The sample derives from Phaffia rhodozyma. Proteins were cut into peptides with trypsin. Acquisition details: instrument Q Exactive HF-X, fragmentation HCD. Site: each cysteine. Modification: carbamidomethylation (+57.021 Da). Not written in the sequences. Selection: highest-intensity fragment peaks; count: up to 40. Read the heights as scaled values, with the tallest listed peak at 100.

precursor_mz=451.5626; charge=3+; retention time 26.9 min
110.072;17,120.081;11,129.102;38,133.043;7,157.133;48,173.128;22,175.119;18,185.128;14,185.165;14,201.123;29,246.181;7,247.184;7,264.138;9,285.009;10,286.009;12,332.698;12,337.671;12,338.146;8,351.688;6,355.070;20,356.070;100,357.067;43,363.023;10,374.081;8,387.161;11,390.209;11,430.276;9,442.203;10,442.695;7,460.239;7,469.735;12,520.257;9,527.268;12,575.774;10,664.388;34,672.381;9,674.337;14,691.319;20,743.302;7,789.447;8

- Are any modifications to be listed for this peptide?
  No, nothing to report.

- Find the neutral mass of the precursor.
  From (m/z − 1.00728) × 3 we get 1351.666 Da.

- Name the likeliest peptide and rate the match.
  AIETGGCPHAAIR
Assignment confidence: 0.99

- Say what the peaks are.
  * 175.119 = y1+
* 430.276 = y4+
* 664.388 = y6+
* 332.698 = y6++
* 469.735 = y9++
* 520.257 = y10++
* 185.128 = b2+
* 575.774 = y11-H2O++
* 157.133 = a2+
* 110.072 = immonium H
* 133.043 = immonium C(cam)

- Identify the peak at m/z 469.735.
  m/z 469.735 represents y9++, namely the last 9 residues (GGCPHAAIR), charge 2+.

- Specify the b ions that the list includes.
  b2.